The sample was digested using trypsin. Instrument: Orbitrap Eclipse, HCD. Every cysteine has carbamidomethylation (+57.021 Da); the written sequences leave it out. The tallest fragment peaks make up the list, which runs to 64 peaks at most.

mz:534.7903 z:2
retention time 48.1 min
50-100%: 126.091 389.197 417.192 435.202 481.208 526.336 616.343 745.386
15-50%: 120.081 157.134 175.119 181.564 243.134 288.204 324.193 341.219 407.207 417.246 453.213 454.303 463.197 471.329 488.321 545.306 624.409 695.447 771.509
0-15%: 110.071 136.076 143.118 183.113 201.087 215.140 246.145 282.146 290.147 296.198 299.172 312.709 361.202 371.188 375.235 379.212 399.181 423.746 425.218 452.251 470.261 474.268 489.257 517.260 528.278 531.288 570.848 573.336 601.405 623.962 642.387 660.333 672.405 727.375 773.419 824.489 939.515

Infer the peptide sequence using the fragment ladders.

A precursor at m/z 534.7903 with charge 2+ means a neutral mass of 1067.566 Da.

Here is the y series, read from the C-terminus and starting from water plus a proton (19.018):
y1 175.119: +156.101 = R
y2 288.204: +113.085 = L/I
y3 417.246: +129.042 = E
y4 545.306: +128.060 = Q
y5 616.343: +71.037 = A
y6 745.386: +129.043 = E
Final y -> MH+: 323.19 = a stretch of undetermined residues

Combined: [323.19 Da]EAQELR. These steps give only the mass of each gap. Leu and Ile weigh the same, so both are written L.

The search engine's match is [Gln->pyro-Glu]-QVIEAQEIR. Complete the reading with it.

Gap 323.19 -> [Gln->pyro-Glu]-QVI (323.185)
Total: 1067.561 Da calculated, 1067.566 Da from the precursor.

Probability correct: 0.99
Marked peaks:
616.343,y5
745.386,y6
175.119,y1
545.306,y4
288.204,y2
324.193,b3
417.246,y3
727.375,y6-H2O
183.113,a2
296.198,a3
528.278,y4-NH3